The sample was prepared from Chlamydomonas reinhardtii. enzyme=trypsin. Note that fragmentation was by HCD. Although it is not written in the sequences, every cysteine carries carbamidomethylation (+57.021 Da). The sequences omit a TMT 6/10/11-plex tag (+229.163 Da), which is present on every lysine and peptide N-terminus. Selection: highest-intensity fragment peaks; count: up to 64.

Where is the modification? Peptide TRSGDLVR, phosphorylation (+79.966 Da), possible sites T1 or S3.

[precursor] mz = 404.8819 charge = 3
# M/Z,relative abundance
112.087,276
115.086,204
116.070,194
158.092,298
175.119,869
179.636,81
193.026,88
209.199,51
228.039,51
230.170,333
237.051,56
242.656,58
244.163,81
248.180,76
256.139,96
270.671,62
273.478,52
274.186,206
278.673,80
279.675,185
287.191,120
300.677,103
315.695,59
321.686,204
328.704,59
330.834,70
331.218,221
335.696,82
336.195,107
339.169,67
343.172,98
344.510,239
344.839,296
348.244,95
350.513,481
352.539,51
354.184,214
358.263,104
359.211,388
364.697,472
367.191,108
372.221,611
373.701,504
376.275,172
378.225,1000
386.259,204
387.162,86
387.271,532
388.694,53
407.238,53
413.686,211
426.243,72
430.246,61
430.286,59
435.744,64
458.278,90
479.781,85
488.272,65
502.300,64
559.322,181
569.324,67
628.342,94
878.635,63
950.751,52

The site is S3, and the peptide is written TRS(ph)GDLVR. Agreement with b2 2+ at 244.163 and b1 at 331.218 is found for S3 but not for T1.

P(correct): 99%
Ion assignments: 112.09 is immonium R-NH3, 158.09 is y1-NH3, 175.12 is y1, 230.17 is tag ion, 244.16 is b2 2+, 274.19 is y2, 278.67 is b3-H3PO4 2+, 331.22 is b1, 364.70 is b5-H3PO4 2+, 372.22 is precursor-H3PO4 3+, 387.27 is y3, 413.69 is b5 2+, 502.30 is y4, 559.32 is y5, 628.34 is y6-H3PO4